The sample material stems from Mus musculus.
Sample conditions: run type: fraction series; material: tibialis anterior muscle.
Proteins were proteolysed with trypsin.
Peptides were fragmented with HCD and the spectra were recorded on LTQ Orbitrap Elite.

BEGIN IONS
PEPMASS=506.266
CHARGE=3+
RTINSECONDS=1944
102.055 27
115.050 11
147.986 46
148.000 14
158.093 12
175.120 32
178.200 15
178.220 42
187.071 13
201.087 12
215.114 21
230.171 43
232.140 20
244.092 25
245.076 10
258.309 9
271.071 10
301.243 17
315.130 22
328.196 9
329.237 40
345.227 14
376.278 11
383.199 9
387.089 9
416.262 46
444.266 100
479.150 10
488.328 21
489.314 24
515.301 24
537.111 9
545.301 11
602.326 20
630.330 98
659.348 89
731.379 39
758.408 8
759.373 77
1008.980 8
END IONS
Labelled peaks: y1 +R 175.120, y2 +G 232.140, y3 +L 345.227, y4 +A 416.262, y5 +E 545.301, y6 +G 602.326, y7 +G 659.348, y8 +V 758.408, b1 +(tmt)-V 329.237, b2 +N(deam) 444.266, b3 +A 515.301, b4 +D 630.330, b5 +E 759.373, y1-NH3 158.093, y2-NH3 215.114, y3-NH3 328.196, a1 301.243, a5 731.379, GG internal 115.050, N(deam)A internal 187.071, EA internal 201.087, GGE internal 244.092, DE internal 245.076, GGEA internal 315.130, imm. E 102.055, intact tag 230.171
ID: (tmt)-VN(deam)ADEVGGEALGR (confidence 99%)
Mods: a TMT 6/10/11-plex tag on the N-terminus and deamidation on N2
Formula: C60[13C]4H106N17[15N]O24
Calculated monoisotopic mass: 1515.7732 Da
Intensity explained: 78%
Cleavages seen: 12 of 12
Precursor neutral mass: 1515.776 Da
Order not fixed by the main ion series: none